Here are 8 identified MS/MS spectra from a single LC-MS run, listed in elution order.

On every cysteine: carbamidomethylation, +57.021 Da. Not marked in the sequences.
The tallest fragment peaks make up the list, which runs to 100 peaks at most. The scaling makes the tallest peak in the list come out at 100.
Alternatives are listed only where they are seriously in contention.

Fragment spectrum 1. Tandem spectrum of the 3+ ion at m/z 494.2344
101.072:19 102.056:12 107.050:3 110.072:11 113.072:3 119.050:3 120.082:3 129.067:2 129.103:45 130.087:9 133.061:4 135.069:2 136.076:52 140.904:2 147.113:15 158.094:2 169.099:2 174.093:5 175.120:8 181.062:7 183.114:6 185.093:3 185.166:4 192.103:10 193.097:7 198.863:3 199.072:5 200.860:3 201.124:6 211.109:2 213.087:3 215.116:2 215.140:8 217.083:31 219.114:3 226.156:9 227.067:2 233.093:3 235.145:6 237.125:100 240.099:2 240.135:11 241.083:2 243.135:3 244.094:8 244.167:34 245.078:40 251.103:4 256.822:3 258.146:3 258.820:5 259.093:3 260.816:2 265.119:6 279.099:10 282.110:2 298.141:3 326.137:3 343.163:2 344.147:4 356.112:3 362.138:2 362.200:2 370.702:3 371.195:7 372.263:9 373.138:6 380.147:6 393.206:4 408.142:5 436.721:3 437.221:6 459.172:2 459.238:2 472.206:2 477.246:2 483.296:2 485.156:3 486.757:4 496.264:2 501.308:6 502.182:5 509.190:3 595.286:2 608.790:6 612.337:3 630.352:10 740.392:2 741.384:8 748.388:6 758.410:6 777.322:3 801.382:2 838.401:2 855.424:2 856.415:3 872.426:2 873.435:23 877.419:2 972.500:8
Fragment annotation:
147.113 y1+ +K
244.167 y2+ +P
372.263 y3+ +K
501.308 y4+ +E
630.352 y5+ +E
758.410 y6+ +Q
873.435 y7+ +D
437.221 y7++
972.500 y8+ +V
486.757 y8++
608.790 y10++ +DE
265.119 b2+ +TY
380.147 b3+ +D
509.190 b4+ +E
129.103 y1-H2O+
130.087 y1-NH3+
226.156 y2-H2O+
483.296 y4-H2O+
612.337 y5-H2O+
740.392 y6-H2O+
741.384 y6-NH3+
370.702 y6-H2O++
371.195 y6-NH3++
855.424 y7-H2O+
856.415 y7-NH3+
362.138 b3-H2O+
237.125 a2+
217.083 int(DE-CO)
227.067 int(DE-H2O)
240.135 int(EK-H2O)
241.083 int(EE-H2O)
244.094 int(DQ)
245.078 int(DE)
251.103 int(YD-CO)
258.146 int(EK)
259.093 int(EE)
279.099 int(YD)
326.137 int(DEV-H2O)
343.163 int(VDQ)
344.147 int(DEV)
373.138 int(DQE)
408.142 int(YDE)
459.172 int(DEVD)
472.206 int(EVDQ)
502.182 int(DQEE)
101.072 imm(Q)
102.056 imm(E)
136.076 imm(Y)
Likeliest peptide: TYDEVDQEEKPK
Confidence in the match: firm
Modifications: none | Precursor error: +5.7 ppm | Protein's organism: Candida albicans | Stretches of unproven order: T1-Y2

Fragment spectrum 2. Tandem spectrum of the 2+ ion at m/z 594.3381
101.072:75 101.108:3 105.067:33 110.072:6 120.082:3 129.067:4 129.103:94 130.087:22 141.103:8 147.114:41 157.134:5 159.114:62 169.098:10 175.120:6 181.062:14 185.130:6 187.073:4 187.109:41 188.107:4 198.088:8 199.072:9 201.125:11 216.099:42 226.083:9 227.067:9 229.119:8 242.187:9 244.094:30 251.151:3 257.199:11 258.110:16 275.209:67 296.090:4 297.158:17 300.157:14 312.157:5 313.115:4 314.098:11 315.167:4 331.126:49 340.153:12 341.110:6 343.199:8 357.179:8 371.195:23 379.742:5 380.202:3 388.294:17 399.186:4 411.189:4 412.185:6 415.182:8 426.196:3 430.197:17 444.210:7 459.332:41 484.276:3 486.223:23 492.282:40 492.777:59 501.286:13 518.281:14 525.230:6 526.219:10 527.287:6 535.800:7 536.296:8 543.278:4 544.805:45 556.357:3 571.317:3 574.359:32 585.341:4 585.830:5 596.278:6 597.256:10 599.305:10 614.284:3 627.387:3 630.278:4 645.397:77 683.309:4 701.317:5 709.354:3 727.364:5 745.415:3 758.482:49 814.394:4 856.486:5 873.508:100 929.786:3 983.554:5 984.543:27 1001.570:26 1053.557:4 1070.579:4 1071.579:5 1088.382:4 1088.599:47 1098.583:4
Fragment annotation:
147.114 y1+ +K
275.209 y2+ +K
388.294 y3+ +I
459.332 y4+ +A
574.359 y5+ +D
645.397 y6+ +A
758.482 y7+ +L
379.742 y7++
873.508 y8+ +D
1001.570 y9+ +Q
501.286 y9++
1088.599 y10+ +S
544.805 y10++
187.109 b2+ +VS
315.167 b3+ +Q
430.197 b4+ +D
543.278 b5+ +L
129.103 y1-H2O+
130.087 y1-NH3+
257.199 y2-H2O+
627.387 y6-H2O+
856.486 y8-NH3+
983.554 y9-H2O+
984.543 y9-NH3+
492.282 y9-H2O++
492.777 y9-NH3++
1071.579 y10-NH3+
535.800 y10-H2O++
536.296 y10-NH3++
169.098 b2-H2O+
297.158 b3-H2O+
412.185 b4-H2O+
159.114 a2+
585.830 precursor-NH3++
157.134 int(LA-CO)
185.130 int(LA)
187.073 int(AD)
198.088 int(SQ-H2O)
201.125 int(DL-CO)
216.099 int(SQ)
229.119 int(DL)
242.187 int(IK)
244.094 int(QD)
258.110 int(ADA)
300.157 int(DLA)
313.115 int(SQD-H2O)
331.126 int(SQD)
357.179 int(QDL)
371.195 int(LADA)
415.182 int(DLAD)
444.210 int(SQDL)
101.072 imm(Q)
101.108 imm(K)
Likeliest peptide: VSQDLADAIKK
Confidence in the match: firm
Modifications: none | Precursor error: +5.0 ppm | Protein's organism: Candida albicans | Stretches of unproven order: none

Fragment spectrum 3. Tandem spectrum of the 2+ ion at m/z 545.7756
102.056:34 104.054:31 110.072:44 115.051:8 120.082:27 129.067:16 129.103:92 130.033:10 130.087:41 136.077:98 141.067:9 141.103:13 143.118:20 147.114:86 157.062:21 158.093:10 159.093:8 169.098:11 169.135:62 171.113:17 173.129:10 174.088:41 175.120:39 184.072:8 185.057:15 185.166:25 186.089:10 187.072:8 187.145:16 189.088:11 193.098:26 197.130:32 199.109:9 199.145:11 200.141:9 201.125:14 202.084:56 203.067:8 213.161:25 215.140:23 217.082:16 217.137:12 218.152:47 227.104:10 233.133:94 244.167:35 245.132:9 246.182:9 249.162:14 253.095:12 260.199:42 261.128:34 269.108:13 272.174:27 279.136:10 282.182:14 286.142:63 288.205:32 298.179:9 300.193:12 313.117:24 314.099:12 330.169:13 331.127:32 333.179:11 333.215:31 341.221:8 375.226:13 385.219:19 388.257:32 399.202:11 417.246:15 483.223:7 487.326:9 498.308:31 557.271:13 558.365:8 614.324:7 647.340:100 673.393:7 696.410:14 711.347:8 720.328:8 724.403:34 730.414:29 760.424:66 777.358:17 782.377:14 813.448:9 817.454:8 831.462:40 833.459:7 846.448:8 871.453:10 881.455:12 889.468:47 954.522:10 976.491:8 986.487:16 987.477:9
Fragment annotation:
175.120 y1+ +R
288.205 y2+ +L
417.246 y3+ +E
647.340 y5+ +TE
760.424 y6+ +I
889.468 y7+ +E
202.084 b2+ +NS
331.127 b3+ +E
158.093 y1-NH3+
871.453 y7-H2O+
184.072 b2-H2O+
185.057 b2-NH3+
313.117 b3-H2O+
314.099 b3-NH3+
174.088 a2+
330.169 int(SEI)
102.056 imm(E)
Likeliest peptide: NSEITEELR
Confidence in the match: firm
Modifications: none | Precursor error: +5.9 ppm | Protein's organism: Candida albicans | Stretches of unproven order: N1-S2, T5-E6
Further peaks fit a co-eluting peptide: IRDIPEMGYSAHDK, charge 3, m/z 544.60; its peaks: y1+ 147.114, b3+ 385.219, y3+ 399.202, b4+ 498.308, y5+ 557.271, b6+ 724.403, y7+ 777.358

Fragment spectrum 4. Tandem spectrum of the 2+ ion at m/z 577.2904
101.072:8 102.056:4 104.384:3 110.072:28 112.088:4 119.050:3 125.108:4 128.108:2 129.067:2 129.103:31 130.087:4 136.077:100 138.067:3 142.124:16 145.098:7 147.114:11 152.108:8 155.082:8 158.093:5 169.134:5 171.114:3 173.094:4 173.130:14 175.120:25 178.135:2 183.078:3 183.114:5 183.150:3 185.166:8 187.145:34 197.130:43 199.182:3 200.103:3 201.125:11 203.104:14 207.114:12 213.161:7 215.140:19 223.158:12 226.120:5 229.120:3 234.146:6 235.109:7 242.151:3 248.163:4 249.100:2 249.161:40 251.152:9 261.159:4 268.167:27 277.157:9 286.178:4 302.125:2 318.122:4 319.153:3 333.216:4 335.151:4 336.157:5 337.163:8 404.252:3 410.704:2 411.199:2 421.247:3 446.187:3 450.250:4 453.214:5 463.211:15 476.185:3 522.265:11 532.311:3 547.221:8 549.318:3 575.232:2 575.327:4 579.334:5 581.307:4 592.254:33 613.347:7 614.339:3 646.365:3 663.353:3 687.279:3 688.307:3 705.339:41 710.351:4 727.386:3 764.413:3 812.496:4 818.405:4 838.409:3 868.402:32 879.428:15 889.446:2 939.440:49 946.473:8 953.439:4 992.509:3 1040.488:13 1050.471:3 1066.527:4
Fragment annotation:
175.120 y1+ +R
335.151 y2+ +C
463.211 y3+ +Q
592.254 y4+ +E
705.339 y5+ +L
868.402 y6+ +Y
939.440 y7+ +A
1040.488 y8+ +T
215.140 b2+ +LT
286.178 b3+ +A
158.093 y1-NH3+
318.122 y2-NH3+
446.187 y3-NH3+
575.232 y4-NH3+
688.307 y5-NH3+
197.130 b2-H2O+
268.167 b3-H2O+
187.145 a2+
145.098 int(TA-CO)
155.082 int(TA-H2O)
173.094 int(TA)
207.114 int(AY-CO)
235.109 int(AY)
249.161 int(YL-CO)
277.157 int(YL)
336.157 int(TAY)
101.072 imm(Q)
102.056 imm(E)
112.088 imm(R-NH3)
136.077 imm(Y)
Likeliest peptide: LTAYLEQCR
Confidence in the match: firm
Modifications: only the fixed ones | Precursor error: +5.6 ppm | Protein's organism: Candida albicans | Stretches of unproven order: none

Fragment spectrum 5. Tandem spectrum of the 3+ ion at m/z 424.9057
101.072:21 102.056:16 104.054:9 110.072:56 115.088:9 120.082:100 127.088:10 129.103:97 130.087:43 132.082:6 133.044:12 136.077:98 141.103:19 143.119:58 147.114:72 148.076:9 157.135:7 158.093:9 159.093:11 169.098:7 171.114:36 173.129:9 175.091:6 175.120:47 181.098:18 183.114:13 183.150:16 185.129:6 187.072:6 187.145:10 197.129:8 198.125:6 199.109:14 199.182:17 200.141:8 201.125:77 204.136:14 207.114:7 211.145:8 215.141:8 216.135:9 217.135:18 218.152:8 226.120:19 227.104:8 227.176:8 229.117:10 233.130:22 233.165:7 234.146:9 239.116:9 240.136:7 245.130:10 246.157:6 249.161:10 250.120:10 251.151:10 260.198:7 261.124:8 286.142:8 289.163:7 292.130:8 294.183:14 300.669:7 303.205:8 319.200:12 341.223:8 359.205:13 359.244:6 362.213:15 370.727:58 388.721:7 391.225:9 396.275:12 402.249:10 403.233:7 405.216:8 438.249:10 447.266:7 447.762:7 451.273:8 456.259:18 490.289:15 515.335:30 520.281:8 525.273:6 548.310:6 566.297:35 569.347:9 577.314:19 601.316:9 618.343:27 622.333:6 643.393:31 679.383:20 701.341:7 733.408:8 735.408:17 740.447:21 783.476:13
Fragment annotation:
147.114 y1+ +K
218.152 y2+ +A
319.200 y3+ +T
456.259 y4+ +H
569.347 y5+ +L
783.476 y7+ +TL
391.225 y10+++ +PYQ
199.109 b2+ +TP
129.103 y1-H2O+
130.087 y1-NH3+
200.141 y2-H2O+
201.125 y2-NH3+
438.249 y4-H2O+
447.266 y8-H2O++
447.762 y8-NH3++
181.098 b2-H2O+
171.114 a2+
101.072 imm(Q)
110.072 imm(H)
136.077 imm(Y)
Likeliest peptide: TPYQTLLHTAK
Confidence in the match: firm
Modifications: none | Precursor error: +6.2 ppm | Protein's organism: Candida albicans | Stretches of unproven order: Y3-Q4, T5-L6

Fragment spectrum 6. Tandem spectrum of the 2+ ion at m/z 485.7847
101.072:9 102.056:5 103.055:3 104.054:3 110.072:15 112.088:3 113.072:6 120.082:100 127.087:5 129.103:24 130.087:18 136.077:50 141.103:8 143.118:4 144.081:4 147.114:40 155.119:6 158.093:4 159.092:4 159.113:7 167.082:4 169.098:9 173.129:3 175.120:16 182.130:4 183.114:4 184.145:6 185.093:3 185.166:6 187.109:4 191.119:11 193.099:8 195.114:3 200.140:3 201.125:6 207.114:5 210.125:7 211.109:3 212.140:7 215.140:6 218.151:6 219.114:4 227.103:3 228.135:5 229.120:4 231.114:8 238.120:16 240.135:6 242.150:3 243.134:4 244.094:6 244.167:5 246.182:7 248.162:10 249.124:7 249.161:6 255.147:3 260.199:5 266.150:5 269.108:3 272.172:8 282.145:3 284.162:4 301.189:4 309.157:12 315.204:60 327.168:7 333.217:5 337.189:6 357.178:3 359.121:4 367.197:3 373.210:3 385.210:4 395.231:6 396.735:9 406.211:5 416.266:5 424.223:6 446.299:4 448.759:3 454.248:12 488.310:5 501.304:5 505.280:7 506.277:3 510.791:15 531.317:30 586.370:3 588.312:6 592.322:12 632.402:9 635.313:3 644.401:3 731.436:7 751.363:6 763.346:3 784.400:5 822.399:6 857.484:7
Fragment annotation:
147.114 y1+ +K
244.167 y2+ +P
301.189 y3+ +G
501.304 y5+ +SL
857.484 y8+ +DQI
229.120 b2+ +ID
357.178 b3+ +Q
129.103 y1-H2O+
130.087 y1-NH3+
284.162 y3-NH3+
242.150 y5-H2O++
211.109 b2-H2O+
201.125 a2+
101.072 imm(Q)
Likeliest peptide: IDQISLGPK
Confidence in the match: good
Modifications: none | Precursor error: +5.5 ppm | Protein's organism: Candida albicans | Stretches of unproven order: S5-L6

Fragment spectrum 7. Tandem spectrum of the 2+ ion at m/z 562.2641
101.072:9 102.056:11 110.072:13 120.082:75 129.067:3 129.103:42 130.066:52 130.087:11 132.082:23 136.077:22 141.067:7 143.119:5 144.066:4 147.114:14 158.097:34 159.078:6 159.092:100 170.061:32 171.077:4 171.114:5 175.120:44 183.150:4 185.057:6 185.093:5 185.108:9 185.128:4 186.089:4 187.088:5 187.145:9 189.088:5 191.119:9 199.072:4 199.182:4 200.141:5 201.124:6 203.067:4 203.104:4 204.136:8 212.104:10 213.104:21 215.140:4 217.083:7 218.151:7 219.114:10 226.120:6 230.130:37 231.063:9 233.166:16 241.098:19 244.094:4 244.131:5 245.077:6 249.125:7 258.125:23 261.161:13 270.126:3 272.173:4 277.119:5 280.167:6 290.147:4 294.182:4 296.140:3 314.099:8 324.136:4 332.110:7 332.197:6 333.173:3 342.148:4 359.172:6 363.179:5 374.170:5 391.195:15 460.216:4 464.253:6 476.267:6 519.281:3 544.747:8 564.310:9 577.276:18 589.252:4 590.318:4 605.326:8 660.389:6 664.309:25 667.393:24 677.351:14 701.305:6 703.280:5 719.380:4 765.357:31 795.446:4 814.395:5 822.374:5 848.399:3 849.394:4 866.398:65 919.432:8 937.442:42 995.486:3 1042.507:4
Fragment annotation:
175.120 y1+ +R
290.147 y2+ +D
391.195 y3+ +T
577.276 y4+ +W
664.309 y5+ +S
765.357 y6+ +T
866.398 y7+ +T
937.442 y8+ +A
258.125 b2+ +WA
359.172 b3+ +T
460.216 b4+ +T
374.170 y3-NH3+
848.399 y7-H2O+
919.432 y8-H2O+
230.130 a2+
159.092 imm(W)
Likeliest peptide: WATTSWTDR
Confidence in the match: firm
Modifications: none | Precursor error: +3.8 ppm | Protein's organism: Candida albicans | Stretches of unproven order: none

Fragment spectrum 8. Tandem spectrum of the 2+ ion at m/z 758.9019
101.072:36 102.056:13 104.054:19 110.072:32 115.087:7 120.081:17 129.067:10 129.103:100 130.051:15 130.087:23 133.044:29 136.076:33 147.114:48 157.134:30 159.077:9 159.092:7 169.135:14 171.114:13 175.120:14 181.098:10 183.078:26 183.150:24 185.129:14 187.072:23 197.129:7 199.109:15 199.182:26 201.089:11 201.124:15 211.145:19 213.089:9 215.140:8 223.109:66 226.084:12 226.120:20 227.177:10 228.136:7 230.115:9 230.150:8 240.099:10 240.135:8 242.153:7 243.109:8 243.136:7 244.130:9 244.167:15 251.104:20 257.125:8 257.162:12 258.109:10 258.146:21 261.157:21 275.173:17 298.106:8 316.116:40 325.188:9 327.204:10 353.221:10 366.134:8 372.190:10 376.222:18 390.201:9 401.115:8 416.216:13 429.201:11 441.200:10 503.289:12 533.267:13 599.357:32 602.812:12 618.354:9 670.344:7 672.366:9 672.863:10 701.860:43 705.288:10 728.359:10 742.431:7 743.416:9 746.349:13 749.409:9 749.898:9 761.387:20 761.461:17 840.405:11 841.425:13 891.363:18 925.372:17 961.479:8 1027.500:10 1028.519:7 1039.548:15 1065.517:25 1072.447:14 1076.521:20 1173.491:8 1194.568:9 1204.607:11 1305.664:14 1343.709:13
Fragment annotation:
147.114 y1+ +K
275.173 y2+ +Q
376.222 y3+ +T
618.354 y5+ +EL
961.479 y8+ +DID
1076.521 y9+ +D
1204.607 y10+ +K
602.812 y10++
1305.664 y11+ +T
701.860 y12++ +P
211.145 b2+ +LP
670.344 b6+
1027.500 b9+ +IDE
129.103 y1-H2O+
130.087 y1-NH3+
257.162 y2-H2O+
258.146 y2-NH3+
183.150 a2+
749.898 precursor-NH3++
101.072 imm(Q)
102.056 imm(E)
Likeliest peptide: LPTKDDIDELTQK selected as M+1
Confidence in the match: good
Modifications: none | Stretches of unproven order: I7-D8

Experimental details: Organism of origin: Candida albicans. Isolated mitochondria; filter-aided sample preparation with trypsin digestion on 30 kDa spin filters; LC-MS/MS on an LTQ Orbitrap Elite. The sample: material: isolated mitochondria; extract: FASP trypsin digest. The protein sample was treated with trypsin for digestion. Acquired on LTQ Orbitrap Elite with HCD.